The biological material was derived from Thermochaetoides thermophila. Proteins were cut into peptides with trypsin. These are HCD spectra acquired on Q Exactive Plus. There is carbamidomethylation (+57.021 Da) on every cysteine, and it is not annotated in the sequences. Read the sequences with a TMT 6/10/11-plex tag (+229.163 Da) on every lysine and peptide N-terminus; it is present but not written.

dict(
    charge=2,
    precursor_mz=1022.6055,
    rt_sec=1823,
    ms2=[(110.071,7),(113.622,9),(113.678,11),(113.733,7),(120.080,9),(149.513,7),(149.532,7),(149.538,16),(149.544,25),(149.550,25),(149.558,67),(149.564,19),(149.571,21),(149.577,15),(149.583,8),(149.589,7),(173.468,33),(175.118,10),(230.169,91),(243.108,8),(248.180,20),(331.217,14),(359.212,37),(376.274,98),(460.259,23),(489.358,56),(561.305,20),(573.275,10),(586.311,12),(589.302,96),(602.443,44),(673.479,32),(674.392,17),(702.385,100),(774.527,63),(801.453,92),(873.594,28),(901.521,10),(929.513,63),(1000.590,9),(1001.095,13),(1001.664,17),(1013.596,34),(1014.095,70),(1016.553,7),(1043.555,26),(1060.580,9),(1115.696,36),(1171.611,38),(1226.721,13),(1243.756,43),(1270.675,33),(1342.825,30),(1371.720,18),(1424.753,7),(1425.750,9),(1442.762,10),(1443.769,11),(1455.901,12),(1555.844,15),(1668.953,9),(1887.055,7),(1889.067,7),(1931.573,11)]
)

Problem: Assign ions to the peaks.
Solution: y1 +K at 376.27 | y2 +L at 489.36 | y3 +L at 602.44 | y4 +A at 673.48 | y5 +T at 774.53 | y6 +V at 873.59 | y8 +NQ at 1115.70 | y9 +Q at 1243.76 | y10 +V at 1342.83 | y11 +I at 1455.90 | b1 +E at 359.21 | b2 +T at 460.26 | b3 +E at 589.30 | b4 +I at 702.39 | b5 +V at 801.45 | b6 +Q at 929.51 | b7 +N at 1043.56 | b8 +Q at 1171.61 | b9 +V at 1270.68 | b10 +T at 1371.72 | b11 +A at 1442.76 | b12 +L at 1555.84 | y9-NH3 at 1226.72 | b11-H2O at 1424.75 | b11-NH3 at 1425.75 | a1 at 331.22 | a3 at 561.31 | a4 at 674.39 | a6 at 901.52 | parent-H2O(2+) at 1013.60 | parent-NH3(2+) at 1014.10 | int QN at 243.11 | intact tag at 230.17 | b11 M+1 at 1443.77

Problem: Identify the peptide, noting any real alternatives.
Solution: ETEIVQNQVTALLK
Reliability: 99%